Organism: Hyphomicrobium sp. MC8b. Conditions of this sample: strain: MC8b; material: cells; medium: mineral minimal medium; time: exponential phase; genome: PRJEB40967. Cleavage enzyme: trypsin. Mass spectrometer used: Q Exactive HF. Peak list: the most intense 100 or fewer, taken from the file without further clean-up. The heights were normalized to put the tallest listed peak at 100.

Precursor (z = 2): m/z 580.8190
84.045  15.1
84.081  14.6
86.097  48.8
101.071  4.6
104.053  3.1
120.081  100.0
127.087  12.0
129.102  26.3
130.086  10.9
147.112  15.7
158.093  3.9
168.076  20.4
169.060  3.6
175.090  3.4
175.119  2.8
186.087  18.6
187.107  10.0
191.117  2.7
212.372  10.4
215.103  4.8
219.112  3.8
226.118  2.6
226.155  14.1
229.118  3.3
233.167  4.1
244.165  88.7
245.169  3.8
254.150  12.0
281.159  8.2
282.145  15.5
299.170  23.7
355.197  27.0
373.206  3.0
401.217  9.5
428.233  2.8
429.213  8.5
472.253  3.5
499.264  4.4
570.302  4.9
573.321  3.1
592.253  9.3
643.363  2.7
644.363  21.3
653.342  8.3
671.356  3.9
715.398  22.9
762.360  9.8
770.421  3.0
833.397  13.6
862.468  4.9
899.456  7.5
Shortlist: unknown
Observed mass: 1159.623 Da